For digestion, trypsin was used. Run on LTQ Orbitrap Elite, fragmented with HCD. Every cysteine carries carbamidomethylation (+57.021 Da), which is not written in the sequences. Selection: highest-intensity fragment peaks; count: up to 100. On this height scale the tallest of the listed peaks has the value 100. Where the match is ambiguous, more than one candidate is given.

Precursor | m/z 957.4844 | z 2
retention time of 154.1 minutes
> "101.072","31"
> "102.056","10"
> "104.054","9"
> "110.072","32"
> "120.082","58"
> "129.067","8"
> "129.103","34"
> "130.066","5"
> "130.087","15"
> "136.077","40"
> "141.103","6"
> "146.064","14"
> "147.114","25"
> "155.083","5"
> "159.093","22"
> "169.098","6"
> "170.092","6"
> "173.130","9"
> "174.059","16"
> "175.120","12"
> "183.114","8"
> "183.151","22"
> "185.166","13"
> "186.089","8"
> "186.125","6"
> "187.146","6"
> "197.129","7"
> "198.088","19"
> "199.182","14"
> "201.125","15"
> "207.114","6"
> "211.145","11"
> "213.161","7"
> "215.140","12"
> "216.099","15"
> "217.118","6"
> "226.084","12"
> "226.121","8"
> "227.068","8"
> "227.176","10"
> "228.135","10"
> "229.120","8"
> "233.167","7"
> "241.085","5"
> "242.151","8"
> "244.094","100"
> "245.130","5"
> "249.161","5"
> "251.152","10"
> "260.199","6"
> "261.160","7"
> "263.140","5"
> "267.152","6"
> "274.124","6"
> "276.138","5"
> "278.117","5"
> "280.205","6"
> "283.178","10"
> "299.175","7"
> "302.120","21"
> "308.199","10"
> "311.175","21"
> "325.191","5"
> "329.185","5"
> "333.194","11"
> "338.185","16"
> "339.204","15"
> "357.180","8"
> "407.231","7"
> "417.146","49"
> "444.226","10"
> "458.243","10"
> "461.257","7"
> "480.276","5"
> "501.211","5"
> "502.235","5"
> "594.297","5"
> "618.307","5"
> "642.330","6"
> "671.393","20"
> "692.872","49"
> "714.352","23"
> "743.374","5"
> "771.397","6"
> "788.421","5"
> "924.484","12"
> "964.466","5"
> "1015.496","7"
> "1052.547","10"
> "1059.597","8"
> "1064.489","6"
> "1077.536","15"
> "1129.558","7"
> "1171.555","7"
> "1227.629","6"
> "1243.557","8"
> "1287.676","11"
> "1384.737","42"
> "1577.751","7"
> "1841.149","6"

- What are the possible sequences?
  [+42.0106]-MQDLPPIGGYEPIQWK - 99%

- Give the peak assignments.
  {"147.114": "y1", "333.194": "y2", "461.257": "y3", "671.393": "y5", "1077.536": "y9", "1287.676": "y11", "1384.737": "y12", "692.872": "y12^2+", "174.059": "b1", "302.120": "b2", "417.146": "b3", "129.103": "y1-18", "130.087": "y1-17", "444.226": "y3-17", "146.064": "a1", "274.124": "a2", "228.135": "internal IGG", "278.117": "internal GGY", "308.199": "internal LPP", "325.191": "internal PIGG", "339.204": "internal PIQ", "357.180": "internal QDL", "101.072": "immonium Q", "102.056": "immonium E", "104.054": "immonium M", "136.077": "immonium Y", "159.093": "immonium W"}

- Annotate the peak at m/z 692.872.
  The peak at m/z 692.872 is assigned to y12^2+, which represents the last 12 residues (PPIGGYEPIQWK), charge 2+.

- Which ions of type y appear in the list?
  y1, y2, y3, y5, y9, y11 and y12.

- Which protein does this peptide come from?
  NADH dehydrogenase [ubiquinone] 1 alpha subcomplex subunit 13 (CAALFM_C108080CA, A0A1D8PE69), residues 1 to 16.

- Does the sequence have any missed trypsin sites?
  Zero missed sites.